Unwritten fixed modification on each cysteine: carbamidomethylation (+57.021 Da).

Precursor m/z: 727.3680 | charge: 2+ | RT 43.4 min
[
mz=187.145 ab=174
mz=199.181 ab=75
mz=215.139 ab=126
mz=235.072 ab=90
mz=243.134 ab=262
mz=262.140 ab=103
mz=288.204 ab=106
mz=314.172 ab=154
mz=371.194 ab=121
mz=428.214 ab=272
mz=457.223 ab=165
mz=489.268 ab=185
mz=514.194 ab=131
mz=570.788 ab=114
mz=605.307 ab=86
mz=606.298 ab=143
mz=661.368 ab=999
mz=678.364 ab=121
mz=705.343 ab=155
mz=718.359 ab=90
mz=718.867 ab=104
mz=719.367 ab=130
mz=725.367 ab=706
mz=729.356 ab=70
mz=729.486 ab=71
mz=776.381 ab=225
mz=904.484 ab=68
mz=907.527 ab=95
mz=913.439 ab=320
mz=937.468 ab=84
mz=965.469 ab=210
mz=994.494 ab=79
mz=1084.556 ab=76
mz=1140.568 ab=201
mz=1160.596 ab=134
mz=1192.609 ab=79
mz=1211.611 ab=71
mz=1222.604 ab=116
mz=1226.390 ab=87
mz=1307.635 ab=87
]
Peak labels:
262.14 → y(2) +DK
489.27 → y(4) +LN
904.48 → y(7) +RQM
965.47 → b(8)
1192.61 → b(10) +LN
1307.64 → b(11) +D
718.36 → precursor-H2O 2+
718.87 → precursor-NH3 2+
719.37 → precursor-NH3 2+ isotope
Likeliest peptide: ALNNHRQMLNDK (0.90)
Modified residues: none | Molecular formula: C59H100N22O19S | Mass error: -2.8 ppm | Bond coverage: 4 of 11 | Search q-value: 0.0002 | Measured neutral mass: 1452.721 Da

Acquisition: The sample under study is from Homo sapiens. Recorded for this sample: health: colorectal cancer. Protease for the digest: trypsin. Data were collected with HCD fragmentation on Q Exactive.